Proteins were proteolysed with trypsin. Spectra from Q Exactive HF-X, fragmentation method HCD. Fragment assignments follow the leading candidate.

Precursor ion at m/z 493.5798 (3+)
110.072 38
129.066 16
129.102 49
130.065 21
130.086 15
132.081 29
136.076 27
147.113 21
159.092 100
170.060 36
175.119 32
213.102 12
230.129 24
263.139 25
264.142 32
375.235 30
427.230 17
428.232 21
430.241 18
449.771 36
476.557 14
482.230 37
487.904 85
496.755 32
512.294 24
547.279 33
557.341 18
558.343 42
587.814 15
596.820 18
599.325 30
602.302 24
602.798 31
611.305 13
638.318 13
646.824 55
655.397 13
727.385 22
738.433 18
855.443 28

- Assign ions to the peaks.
  175.119,y1
375.235,y3
512.294,y4
599.325,y5
727.385,y6
855.443,y7
496.755,y8^2
547.279,y9^2
611.305,y10^2
646.824,y11^2
602.302,y10-H2O^2
602.798,y10-NH3^2
638.318,y11-NH3^2
230.129,a2
487.904,prec-NH3^3
110.072,immonium H
159.092,immonium W

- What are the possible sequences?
  WAQTHQQSHSLR, probability 99%

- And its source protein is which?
  Vacuolar amino acid transporter 3 (A0A0F7SSQ0), residues 232 to 243.